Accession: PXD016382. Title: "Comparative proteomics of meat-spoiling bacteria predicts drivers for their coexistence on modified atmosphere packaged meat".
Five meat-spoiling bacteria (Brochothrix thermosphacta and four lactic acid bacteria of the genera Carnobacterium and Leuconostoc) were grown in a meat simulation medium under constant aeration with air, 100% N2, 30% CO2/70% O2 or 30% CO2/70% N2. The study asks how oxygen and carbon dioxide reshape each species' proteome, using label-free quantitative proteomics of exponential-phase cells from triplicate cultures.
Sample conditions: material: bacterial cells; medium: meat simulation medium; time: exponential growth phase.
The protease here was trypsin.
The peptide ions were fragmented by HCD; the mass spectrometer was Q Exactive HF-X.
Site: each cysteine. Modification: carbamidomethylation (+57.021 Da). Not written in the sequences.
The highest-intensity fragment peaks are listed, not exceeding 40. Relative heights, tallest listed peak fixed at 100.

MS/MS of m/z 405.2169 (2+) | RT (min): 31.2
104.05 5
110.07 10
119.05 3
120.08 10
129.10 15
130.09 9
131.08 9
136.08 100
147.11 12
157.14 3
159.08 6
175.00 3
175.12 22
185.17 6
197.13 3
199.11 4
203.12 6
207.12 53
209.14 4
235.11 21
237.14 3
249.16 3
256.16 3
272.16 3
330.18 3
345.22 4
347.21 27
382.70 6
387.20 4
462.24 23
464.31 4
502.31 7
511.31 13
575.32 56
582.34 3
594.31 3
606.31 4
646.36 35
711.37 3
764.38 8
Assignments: {"y1": 175.12, "y3": 347.21, "y4": 462.24, "y5": 575.32, "y6": 646.36, "b2": 235.11, "a2": 207.12, "immonium Y": 136.08}
Best hit: YALDTAR [secure, 98%]
PTMs: none | Calculated monoisotopic mass: 808.4079 Da | Mass error: +14.0 ppm | Intensity explained: 65% | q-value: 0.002 | Observed mass: 808.419 Da | Stretches of unproven order: T5-A6